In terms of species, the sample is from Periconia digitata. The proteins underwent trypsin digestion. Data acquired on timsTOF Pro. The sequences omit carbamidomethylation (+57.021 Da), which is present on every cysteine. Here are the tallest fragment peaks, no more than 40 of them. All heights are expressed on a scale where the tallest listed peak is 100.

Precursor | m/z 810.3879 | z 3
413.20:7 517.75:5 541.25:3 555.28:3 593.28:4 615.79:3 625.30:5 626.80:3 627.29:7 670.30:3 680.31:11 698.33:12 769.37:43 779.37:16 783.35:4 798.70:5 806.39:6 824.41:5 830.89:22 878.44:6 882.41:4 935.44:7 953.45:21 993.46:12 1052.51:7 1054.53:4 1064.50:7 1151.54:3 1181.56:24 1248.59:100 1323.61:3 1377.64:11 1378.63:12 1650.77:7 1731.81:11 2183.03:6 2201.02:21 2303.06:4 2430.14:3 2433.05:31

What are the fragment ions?
413.20: internal PSVE, 541.25: internal PTAEAA, 593.28: y(5), 615.79: y(12)-H2O++, 627.29: b(6), 680.31: y(6), 698.33: b(7), 769.37: b(8), 779.37: y(7), 830.89: y(16)++, 878.44: y(8), 935.44: b(10)-H2O, 953.45: b(10), 993.46: y(9), 1052.51: b(11), 1064.50: y(10), 1151.54: y(11), 1181.56: b(12), 1248.59: y(12), 1377.64: y(13), 1378.63: y(13) isotope, 1650.77: b(17), 1731.81: y(17), 2183.03: y(22)-H2O, 2201.02: y(22)

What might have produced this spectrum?
#1 VEPTAEAAPSVEPSADVVSEESTK (prob. 99%)

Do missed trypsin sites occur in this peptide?
There are none.

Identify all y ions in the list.
y5, y6, y7, y8, y9, y10, y11, y12, y13, y16, y17 and y22.